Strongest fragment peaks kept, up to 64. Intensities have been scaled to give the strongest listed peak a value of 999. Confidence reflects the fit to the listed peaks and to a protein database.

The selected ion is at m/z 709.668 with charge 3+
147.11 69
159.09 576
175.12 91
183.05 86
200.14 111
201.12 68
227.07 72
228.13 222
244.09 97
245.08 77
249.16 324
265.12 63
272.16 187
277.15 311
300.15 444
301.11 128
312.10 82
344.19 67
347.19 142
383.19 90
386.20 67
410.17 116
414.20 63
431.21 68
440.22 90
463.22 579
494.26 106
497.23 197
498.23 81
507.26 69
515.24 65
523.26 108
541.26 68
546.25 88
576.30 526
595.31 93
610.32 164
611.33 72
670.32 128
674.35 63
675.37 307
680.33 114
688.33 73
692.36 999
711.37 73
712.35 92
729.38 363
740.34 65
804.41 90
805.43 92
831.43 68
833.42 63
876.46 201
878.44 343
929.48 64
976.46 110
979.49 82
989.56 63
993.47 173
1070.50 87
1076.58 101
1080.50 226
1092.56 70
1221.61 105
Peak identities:
  692.36 y6
  463.22 b3
  159.09 imm W
  576.30 b4
  300.15 b2
  878.44 y7
  249.16 int YI-CO
  277.15 int YI
  675.37 b5
  1080.50 y9
  497.23 y8++
  272.16 a2
  993.47 y8
  347.19 y3
  976.46 b8
  494.26 y4
  244.09 int DGA
  595.31 y5
  804.41 b6
  546.25 int PTFAE
  245.08 int ED
  227.07 int ED-H2O
  147.11 y1
  431.21 y7-NH3++
  674.35 y6-H2O
Best match: [+57.0215]-IEYIVEDGASDWPTFAEK (75%); or none of these (25%)
Observed mass: 2125.982 Da

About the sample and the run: Proteins were subjected to digestion with trypsin. The peptide ions were fragmented by HCD; the mass spectrometer was Q Exactive.